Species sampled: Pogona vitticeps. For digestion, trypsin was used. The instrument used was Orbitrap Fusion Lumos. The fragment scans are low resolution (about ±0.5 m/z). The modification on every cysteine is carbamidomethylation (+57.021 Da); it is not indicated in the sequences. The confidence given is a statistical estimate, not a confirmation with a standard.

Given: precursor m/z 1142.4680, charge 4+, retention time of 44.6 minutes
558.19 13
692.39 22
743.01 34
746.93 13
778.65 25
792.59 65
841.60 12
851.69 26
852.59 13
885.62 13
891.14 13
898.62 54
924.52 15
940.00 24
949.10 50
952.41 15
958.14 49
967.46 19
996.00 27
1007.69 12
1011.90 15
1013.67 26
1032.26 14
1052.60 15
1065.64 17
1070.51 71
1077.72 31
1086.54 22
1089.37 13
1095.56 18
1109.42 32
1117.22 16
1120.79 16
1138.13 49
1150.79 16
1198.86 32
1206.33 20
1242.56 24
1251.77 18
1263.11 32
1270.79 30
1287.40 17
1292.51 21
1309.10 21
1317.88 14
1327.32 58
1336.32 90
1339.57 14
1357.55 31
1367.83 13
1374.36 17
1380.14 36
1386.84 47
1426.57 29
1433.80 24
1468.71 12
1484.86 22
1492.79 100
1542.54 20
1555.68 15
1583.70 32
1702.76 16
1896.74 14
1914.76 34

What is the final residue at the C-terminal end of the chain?
Lysine [K].

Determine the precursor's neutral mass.
In daltons, 4565.843, from (m/z − 1.00728) × 4.

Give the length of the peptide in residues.
A total of 38 residues.

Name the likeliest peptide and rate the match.
MCHESLGHRESCVPDTPCLEEQPDCGKDFQCDSGQCIK, high, 99%

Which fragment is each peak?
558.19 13 b4
692.39 22 y6
743.01 34 b12^2+
746.93 13 none
778.65 25 none
792.59 65 b13^2+
841.60 12 none
851.69 26 none
852.59 13 none
885.62 13 none
891.14 13 y22^3+
898.62 54 b15^2+
924.52 15 none
940.00 24 none
949.10 50 b16^2+
952.41 15 b8
958.14 49 y16^2+
967.46 19 y8
996.00 27 none
1007.69 12 none
1011.90 15 none
1013.67 26 none
1032.26 14 none
1052.60 15 none
1065.64 17 none
1070.51 71 none
1077.72 31 b18^2+
1086.54 22 y18^2+
1089.37 13 none
1095.56 18 y9
1109.42 32 b28^3+
1117.22 16 none
1120.79 16 none
1138.13 49 parent-18^4+
1150.79 16 y19^2+
1198.86 32 b20^2+
1206.33 20 none
1242.56 24 y10
1251.77 18 y31^3+
1263.11 32 b21^2+
1270.79 30 y32^3+
1287.40 17 y21^2+
1292.51 21 none
1309.10 21 none
1317.88 14 none
1327.32 58 b22^2+
1336.32 90 y22^2+
1339.57 14 y11-18
1357.55 31 y11
1367.83 13 none
1374.36 17 none
1380.14 36 none
1386.84 47 y23^2+
1426.57 29 none
1433.80 24 none
1468.71 12 none
1484.86 22 none
1492.79 100 y25^2+
1542.54 20 y13 or y26^2+
1555.68 15 a13
1583.70 32 b13
1702.76 16 y14
1896.74 14 none
1914.76 34 y16